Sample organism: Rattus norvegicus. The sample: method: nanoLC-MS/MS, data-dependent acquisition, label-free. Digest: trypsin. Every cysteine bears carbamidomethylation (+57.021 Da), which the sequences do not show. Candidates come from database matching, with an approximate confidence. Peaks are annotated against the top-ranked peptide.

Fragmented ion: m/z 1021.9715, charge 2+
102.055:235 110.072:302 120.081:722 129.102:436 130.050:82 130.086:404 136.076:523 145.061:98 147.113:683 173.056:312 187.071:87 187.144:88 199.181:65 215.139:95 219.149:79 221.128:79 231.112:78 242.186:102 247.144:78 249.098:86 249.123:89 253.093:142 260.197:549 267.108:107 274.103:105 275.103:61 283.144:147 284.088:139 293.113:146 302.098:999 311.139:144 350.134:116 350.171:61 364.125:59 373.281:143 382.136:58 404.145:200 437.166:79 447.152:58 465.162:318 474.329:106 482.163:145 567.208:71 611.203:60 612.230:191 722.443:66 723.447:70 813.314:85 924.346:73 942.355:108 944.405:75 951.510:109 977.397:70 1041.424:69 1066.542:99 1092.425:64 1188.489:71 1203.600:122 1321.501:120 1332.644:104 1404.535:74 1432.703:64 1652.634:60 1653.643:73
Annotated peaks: y1 +K at 147.113; y2 +L at 260.197; y3 +I at 373.281; y4 +T at 474.329; y6 +TF at 722.443; y9 +GGN[Deamidated] at 951.510; y10 +D at 1066.542; y11 +H at 1203.600; y12 +E at 1332.644; b2 +DG at 173.056; b3 +E at 302.098; b4 +Y at 465.162; b5 +F at 612.230; b8 +VEH at 977.397; b9 +D at 1092.425; b12 +GGN[Deamidated] at 1321.501; y1-H2O at 129.102; y1-NH3 at 130.086; y2-H2O at 242.186; b3-H2O at 284.088; b4-H2O at 447.152; b13-H2O at 1404.535; b15-NH3 at 1653.643; a2 at 145.061; a3 at 274.103; a4 at 437.166; internal GE at 187.071; internal TI-CO at 187.144; internal TI at 215.139; internal FV-CO at 219.149; internal TF-CO at 221.128; internal TF-H2O at 231.112; internal FV at 247.144; internal EH-H2O at 249.098; internal TF at 249.123; internal HD at 253.093; internal EH at 267.108; internal EY-H2O at 275.103; internal YF-CO at 283.144; internal EY at 293.113; internal YF at 311.139; internal GEY at 350.134; internal TFT at 350.171; internal EHD-H2O at 364.125; internal EHD at 382.136; imm(E) at 102.055; imm(H) at 110.072; imm(F) at 120.081; imm(Y) at 136.076
Top candidate: DGEYFVEHDGGN[Deamidated]TFTILK
Est. probability: 95%
Next best: n/a
Modifications: deamidation on N12
Molecular formula: C92H131N21O32
Mass error: +0.8 ppm
Matched intensity: 88%
Protein's organism: Rattus norvegicus
Precursor neutral mass: 2041.928 Da
Order not fixed by the main ion series: D1-G2, G10-N12, T13-F14